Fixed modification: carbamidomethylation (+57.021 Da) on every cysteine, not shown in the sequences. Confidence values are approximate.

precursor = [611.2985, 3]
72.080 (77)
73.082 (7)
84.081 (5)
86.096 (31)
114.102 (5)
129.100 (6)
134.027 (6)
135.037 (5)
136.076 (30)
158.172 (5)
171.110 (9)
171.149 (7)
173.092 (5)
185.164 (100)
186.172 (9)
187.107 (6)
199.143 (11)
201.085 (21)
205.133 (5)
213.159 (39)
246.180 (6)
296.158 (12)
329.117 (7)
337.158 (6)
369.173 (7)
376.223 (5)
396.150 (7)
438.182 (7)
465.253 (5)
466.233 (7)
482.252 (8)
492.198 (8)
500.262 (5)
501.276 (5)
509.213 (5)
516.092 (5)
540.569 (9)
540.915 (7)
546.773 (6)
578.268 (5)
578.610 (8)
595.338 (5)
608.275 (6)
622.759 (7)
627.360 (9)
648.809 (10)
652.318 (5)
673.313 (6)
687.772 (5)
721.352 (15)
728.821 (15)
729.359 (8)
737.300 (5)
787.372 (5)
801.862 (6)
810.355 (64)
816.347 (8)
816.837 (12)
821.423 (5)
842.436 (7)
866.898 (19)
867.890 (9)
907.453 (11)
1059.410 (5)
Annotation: {"246.180": "y2", "627.360": "y5", "648.809": "y11 2+", "728.821": "y12 2+", "810.355": "y13 2+", "540.569": "y13 3+", "866.898": "y14 2+", "578.268": "y14 3+", "213.159": "b2", "376.223": "b3", "129.100": "y1-H2O", "185.164": "a2", "72.080": "V immonium", "84.081": "K-NH3 immonium", "86.096": "L/I immonium", "136.076": "Y immonium", "73.082": "V immonium isotope"}
Suggested sequence: VLYCGICHSDLHMVK (0.90)
Mods: only the fixed ones; Formula: C79H126N22O22S3; Monoisotopic mass: 1830.8579 Da; Share of listed intensity explained: 56%; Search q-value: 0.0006; Source protein: mannitol dehydrogenase (L484_002334, W9R066); Protein positions: 44-58; Precursor neutral mass: 1830.874 Da; Residues whose order the peaks leave open: G5-D10, L11-M13, V14-K15

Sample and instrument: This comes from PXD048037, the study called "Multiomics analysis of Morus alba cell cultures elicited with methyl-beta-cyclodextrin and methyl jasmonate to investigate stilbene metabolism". Sample organism: Morus alba. Protease for the digest: trypsin. The instrument in this experiment was 6550 iFunnel Q-TOF LC/MS; ions were fragmented by CID.